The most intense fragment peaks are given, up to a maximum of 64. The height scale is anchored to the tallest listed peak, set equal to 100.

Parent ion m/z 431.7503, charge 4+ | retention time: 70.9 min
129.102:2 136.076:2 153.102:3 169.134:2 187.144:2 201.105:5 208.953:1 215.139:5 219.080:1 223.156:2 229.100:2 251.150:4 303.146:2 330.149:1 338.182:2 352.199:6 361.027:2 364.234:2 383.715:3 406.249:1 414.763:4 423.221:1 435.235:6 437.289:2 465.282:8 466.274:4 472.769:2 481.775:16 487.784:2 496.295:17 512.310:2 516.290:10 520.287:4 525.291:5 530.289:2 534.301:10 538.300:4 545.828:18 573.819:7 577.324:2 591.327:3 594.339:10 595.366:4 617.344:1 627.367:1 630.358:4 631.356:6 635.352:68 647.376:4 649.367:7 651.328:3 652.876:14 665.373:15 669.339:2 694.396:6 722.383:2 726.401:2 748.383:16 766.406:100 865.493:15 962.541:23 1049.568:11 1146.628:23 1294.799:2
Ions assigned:
* 338.182 = y2 +YR
* 466.274 = y3 +K
* 594.339 = y4 +Q
* 665.373 = y5 +A
* 383.715 = y6++ +T
* 865.493 = y7 +V
* 962.541 = y8 +P
* 481.775 = y8++
* 1049.568 = y9 +S
* 525.291 = y9++
* 1146.628 = y10 +P
* 573.819 = y10++
* 630.358 = y11++ +L
* 215.139 = b2 +IT
* 465.282 = b4 +IH
* 472.769 = y8-H2O++
* 516.290 = y9-H2O++
* 187.144 = a2
* 437.289 = a4
* 223.156 = int(IH-CO)
* 251.150 = int(IH)
* 352.199 = int(TIH)
* 364.234 = int(IHL)
* 435.235 = int(HLPS)
* 136.076 = imm(Y)
Likeliest peptide: ITIHLPSPVTAQKYR - very strong
PTMs: none
Calculated monoisotopic mass: 1722.9781 Da
Intensity explained: 37%
Bond coverage: 11 of 14
Protein match: Elongation factor 2 (Eef2, P58252)
Location: 354-368
Species: Mus musculus
Observed mass: 1722.972 Da
Specificity: one end was not made by the enzyme

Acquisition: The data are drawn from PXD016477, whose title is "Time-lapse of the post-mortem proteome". The specimen is from Mus musculus. Sample details: strain: CBB6F1; material: mandible (dentary); genotype: wild type; treatment: post-mortem at 21 °C; time: 24 h post-mortem. Digestion enzyme: trypsin. Recorded on Q Exactive.